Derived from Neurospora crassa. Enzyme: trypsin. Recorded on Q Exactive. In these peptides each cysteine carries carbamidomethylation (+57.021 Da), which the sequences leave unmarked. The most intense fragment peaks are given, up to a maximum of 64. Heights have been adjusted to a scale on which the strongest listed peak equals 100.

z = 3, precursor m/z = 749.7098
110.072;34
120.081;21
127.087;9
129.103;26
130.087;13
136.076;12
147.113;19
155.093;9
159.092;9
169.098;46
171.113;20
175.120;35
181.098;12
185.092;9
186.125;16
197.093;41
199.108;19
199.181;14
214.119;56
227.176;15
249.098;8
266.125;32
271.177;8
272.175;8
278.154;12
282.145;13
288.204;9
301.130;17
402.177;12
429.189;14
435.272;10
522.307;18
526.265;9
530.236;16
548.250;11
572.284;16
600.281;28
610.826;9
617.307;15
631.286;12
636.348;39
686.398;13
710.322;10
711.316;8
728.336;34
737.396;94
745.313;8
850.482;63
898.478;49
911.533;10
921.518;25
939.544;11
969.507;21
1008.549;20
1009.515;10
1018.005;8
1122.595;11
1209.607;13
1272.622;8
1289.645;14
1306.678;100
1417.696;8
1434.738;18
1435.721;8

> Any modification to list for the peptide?
No, nothing to report.

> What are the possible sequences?
1. VNPTTYHQPSNSALTNSFLR (confidence 0.99)

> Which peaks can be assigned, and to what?
1306.678 [y12]; 737.396 [y6]; 850.482 [y7]; 214.119 [b2]; 197.093 [b2-NH3]; 636.348 [y5]; 175.120 [y1]; 110.072 [H immonium]; 728.336 [internal PTTYHQ]; 266.125 [internal HQ]; 600.281 [internal PTTYH]; 921.518 [y8]; 120.081 [F immonium]; 1008.549 [y9]; 171.113 [internal PT-CO]; 199.108 [internal PT]; 1434.738 [y13]; 522.307 [y4]; 301.130 [internal YH]; 186.125 [a2]; 530.236 [internal TYHQ]; 1289.645 [y12-NH3]; 429.189 [internal YHQ]; 181.098 [internal PT-H2O]; 136.076 [Y immonium]; 402.177 [internal TYH]; 1122.595 [y10]; 435.272 [y3]; 288.204 [y2]; 185.092 [internal PS]; 271.177 [y2-NH3]

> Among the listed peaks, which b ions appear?
b2.